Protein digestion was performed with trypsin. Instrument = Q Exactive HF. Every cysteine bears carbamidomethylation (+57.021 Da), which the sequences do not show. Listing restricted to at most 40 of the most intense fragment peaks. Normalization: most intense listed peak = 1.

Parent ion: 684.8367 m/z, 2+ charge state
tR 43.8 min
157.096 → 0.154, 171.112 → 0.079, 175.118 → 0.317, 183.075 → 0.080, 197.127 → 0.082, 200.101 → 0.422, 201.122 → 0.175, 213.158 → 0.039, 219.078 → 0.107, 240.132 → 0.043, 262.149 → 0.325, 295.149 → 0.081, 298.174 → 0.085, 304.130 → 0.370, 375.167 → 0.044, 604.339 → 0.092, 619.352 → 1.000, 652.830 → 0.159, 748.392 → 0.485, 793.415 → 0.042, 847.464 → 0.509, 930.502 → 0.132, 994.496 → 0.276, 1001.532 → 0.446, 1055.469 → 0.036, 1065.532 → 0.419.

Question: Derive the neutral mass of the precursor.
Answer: 1367.659 Da, the result of (m/z minus 1.00728) times 2.

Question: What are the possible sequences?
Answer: GVM[Oxidation]AM[Oxidation]VEPFISR
Certainty: 99%
Other candidates: -

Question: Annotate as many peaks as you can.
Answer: y1 +R at 175.118, y2 +S at 262.149, y5 +PFI at 619.352, y6 +E at 748.392, y7 +V at 847.464, y8 +M[Oxidation] at 994.496, y9 +A at 1065.532, b2 +GV at 157.096, b3 +M[Oxidation] at 304.130, b4 +A at 375.167, y8-CH4SO at 930.502, y9-CH4SO at 1001.532, b3-CH4SO at 240.132, p-CH4SO^2 at 652.830, internal-IS at 201.122, internal-M[Oxidation]A at 219.078

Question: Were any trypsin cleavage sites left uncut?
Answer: None.

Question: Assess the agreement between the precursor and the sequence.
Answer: A theoretical m/z of 684.8361 puts the error at +0.8 ppm.

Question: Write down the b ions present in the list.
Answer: b2, b3 and b4.

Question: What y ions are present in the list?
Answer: y1, y2, y5, y6, y7, y8 and y9.